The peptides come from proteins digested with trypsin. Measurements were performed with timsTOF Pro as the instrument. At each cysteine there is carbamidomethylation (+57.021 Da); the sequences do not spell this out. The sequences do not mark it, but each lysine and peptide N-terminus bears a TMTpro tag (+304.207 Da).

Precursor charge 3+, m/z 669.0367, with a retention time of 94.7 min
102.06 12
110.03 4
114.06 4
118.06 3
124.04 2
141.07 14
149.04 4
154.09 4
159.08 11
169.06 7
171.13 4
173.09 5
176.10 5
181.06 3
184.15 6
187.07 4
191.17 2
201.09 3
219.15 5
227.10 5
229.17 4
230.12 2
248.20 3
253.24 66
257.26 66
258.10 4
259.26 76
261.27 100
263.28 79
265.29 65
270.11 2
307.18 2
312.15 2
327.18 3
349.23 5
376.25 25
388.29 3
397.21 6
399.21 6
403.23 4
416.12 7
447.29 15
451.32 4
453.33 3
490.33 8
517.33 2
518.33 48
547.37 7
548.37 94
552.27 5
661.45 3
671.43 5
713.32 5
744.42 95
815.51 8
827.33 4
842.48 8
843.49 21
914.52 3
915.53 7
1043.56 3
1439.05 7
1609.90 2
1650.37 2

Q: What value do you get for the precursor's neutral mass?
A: 2004.088 Da, obtained as 3 × (m/z − 1.00728).

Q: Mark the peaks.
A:
| m/z | ion |
|---|---|
| 451.32 | y1 +K |
| 548.37 | y2 +P |
| 661.45 | y3 +I |
| 376.25 | b1 +A |
| 447.29 | b2 +A |
| 518.33 | b3 +A |
| 744.42 | b5 +PE |
| 843.49 | b6 +V |
| 914.52 | b7 +A |
| 1043.56 | b8 +E |
| 490.33 | a3 |
| 397.21 | int(APEV) |

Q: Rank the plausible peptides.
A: AAAPEVAEGEDIPK, 99%